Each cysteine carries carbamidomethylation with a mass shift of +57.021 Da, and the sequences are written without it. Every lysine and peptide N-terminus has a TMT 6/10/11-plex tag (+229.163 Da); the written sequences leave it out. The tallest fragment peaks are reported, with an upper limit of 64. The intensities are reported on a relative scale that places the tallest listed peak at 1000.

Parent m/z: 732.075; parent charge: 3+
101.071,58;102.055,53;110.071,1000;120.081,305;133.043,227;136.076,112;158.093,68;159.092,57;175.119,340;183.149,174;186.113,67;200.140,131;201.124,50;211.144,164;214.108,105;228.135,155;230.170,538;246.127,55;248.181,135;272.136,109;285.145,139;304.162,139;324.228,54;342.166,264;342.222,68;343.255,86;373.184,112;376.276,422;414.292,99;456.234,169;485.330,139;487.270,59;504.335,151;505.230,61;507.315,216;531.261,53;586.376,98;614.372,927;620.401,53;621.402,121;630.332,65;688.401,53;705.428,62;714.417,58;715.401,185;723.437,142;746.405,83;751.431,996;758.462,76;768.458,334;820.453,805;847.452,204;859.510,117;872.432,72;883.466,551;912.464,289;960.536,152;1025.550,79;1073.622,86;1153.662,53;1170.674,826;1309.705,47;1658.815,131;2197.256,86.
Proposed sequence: IAAEHCIPLLTSLLEER - secure, 99%
PTMs: only the fixed ones
Chemical formula: C94[13C]4H165N24[15N]O29S
Matched intensity: 53%
Backbone bonds with an ion: 13 of 16
Protein match: Exportin-4 (XPO4, Q9C0E2)
Residues: 487-503
Precursor neutral mass: 2193.203 Da
Order not fixed by the main ion series: S12-E15
Peaks accounted for: imm(E) 102.06 | imm(H) 110.07 | imm(C(cam)) 133.04 | y1-NH3 158.09 | y1 175.12 | IP-CO internal 183.15 | SL internal 201.12 | IP internal 211.14 | whole tag 230.17 | y2 304.16 | IPL internal 324.23 | b1 343.26 | b2 414.29 | b6²⁺ 456.23 | b3 485.33 | a4 586.38 | b4 614.37 | a5 723.44 | y6 746.41 | b5 751.43 | y7 847.45 | y8 960.54 | y9 1073.62 | y10 1170.67

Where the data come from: The sample was taken from Homo sapiens. The sample: material: esophageal biopsy; multiplexed: Barrett's esophagus, paired adjacent normal and non-Barrett's control biopsies. Proteolysis was carried out with trypsin. Analysis was carried out on Q Exactive HF-X. Processing: isotope clusters collapsed and converted to charge 1; other peaks left as measured.